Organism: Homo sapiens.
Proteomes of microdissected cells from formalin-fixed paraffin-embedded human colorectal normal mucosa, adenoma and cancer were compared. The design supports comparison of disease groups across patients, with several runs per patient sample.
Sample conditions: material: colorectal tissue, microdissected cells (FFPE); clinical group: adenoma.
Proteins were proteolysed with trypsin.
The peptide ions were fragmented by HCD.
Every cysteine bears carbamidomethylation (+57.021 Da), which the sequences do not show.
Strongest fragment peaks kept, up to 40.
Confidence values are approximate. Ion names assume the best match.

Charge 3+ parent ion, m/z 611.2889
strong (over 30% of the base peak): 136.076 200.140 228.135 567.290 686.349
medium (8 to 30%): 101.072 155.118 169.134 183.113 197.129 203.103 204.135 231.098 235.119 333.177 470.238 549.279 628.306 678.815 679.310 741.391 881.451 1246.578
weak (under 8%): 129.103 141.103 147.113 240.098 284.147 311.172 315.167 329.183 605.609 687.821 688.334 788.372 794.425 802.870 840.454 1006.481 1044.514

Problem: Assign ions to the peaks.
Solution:
147.113,y1
204.135,y2
333.177,y3
470.238,y4
567.290,y5
284.147,y5(2+)
794.425,y7
881.451,y8
1044.514,y9
1246.578,y11
687.821,y12(2+)
802.870,y14(2+)
228.135,b2
329.183,b3
129.103,y1-H2O
315.167,y3-H2O
549.279,y5-H2O
678.815,y12-H2O(2+)
679.310,y12-NH3(2+)
311.172,b3-H2O
200.140,a2
605.609,prec-NH3(3+)
203.103,internal TE-CO
231.098,internal TE
235.119,internal PH
101.072,Q immonium
136.076,Y immonium

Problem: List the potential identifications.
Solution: NLTEQN(deam)SYSNIPHEGK
Certainty: 90%
Lower-ranked matches: NLTEQ(deam)NSYSNIPHEGK [5%]
The peaks do not settle the modification site.

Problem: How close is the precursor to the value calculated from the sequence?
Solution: The m/z should be 611.2868 in theory, so the error is +3.5 ppm.

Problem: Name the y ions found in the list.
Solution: y1, y2, y3, y4, y5, y7, y8, y9, y11, y12 and y14.

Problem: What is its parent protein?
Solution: Constitutive coactivator of PPAR-gamma-like protein 1 (FAM120A, Q9NZB2), residues 411 to 426; it is shared, with other genes numbering 1.

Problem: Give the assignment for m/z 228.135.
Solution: Ion b2 is the peak at m/z 228.135: the first 2 residues (NL), charge 1+.